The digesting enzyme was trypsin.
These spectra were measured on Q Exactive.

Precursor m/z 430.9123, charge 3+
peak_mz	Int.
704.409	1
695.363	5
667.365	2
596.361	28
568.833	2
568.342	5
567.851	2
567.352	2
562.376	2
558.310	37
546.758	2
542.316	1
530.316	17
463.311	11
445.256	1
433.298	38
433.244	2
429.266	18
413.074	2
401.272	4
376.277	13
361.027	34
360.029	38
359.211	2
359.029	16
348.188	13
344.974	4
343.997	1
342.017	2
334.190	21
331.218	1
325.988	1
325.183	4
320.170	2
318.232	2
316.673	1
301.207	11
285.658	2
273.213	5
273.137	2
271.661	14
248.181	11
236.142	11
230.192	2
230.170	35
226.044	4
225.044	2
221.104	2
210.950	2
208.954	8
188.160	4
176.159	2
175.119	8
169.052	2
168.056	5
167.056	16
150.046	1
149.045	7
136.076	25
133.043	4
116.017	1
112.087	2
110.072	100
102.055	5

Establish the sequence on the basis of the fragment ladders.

The uncharged mass of the precursor at m/z 430.9123 (3+) is 1289.715 Da.

Here is the y series, read from the C-terminus and starting from water plus a proton (19.018):
y1 376.277: +357.259 = K(+229.16)
y2 433.298: +57.021 = G
y3 596.361: +163.063 = Y
MH+ minus the last y ion: 694.36 = an unassigned stretch

b fragments, read from the N-terminus, starting with one proton (1.007):
b1 301.207: +300.200 = A with the terminal +229.16
b2 429.266: +128.059 = Q
b3 558.310: +129.044 = E
b4 695.363: +137.053 = H
Last b -> MH+ - H2O (whole peptide): 577.35 = an unassigned stretch

The match is [TMT6plex]-AQEHYGK[TMT6plex] (calculated mass 1289.713 Da).

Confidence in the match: confident
Labelled peaks: 102.06 (immonium E), 110.07 (immonium H), 136.08 (immonium Y), 230.17 (whole tag), 273.21 (a1), 301.21 (b1), 348.19 (b4^2), 376.28 (y1), 401.27 (a2), 429.27 (b2), 433.30 (y2), 530.32 (a3), 558.31 (b3), 596.36 (y3), 695.36 (b4)